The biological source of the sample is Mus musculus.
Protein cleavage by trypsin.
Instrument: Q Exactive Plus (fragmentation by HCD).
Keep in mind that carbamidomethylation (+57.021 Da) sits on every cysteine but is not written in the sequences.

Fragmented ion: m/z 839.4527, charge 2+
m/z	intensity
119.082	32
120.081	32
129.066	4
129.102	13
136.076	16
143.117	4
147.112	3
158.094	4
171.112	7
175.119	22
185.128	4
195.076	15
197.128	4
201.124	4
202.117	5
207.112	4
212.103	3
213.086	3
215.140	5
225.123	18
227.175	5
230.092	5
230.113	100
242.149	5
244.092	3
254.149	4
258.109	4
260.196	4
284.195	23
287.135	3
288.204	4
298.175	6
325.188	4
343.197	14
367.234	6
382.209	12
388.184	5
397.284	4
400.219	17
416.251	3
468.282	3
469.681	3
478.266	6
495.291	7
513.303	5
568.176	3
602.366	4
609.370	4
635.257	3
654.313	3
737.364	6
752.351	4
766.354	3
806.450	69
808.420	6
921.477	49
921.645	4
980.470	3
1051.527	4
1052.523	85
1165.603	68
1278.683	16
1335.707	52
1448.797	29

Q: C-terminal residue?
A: Residue: arginine (R).

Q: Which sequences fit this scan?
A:
1) TQLGLLMDGFNSLLR (prob. 99%)

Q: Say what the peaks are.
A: y1 at 175.12, y2 at 288.20, y5 at 602.37, y7 at 806.45, y8 at 921.48, y9 at 1052.52, y10 at 1165.60, y11 at 1278.68, y12 at 1335.71, y13 at 1448.80, b2 at 230.11, b3 at 343.20, b4 at 400.22, b5 at 513.30, y1-NH3 at 158.09, b2-H2O at 212.10, b2-NH3 at 213.09, b3-H2O at 325.19, b4-H2O at 382.21, b5-H2O at 495.29, a2 at 202.12, internal LG-CO at 143.12, internal LG at 171.11, internal SL at 201.12, internal LL at 227.18, internal QL at 242.15, internal LGL at 284.20, internal LGLL at 397.28, imm. F at 120.08

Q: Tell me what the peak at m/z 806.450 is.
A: The identity of the m/z 806.450 peak is y7: the last 7 residues (GFNSLLR), charge 1+.

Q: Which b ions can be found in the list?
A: b2, b3, b4 and b5.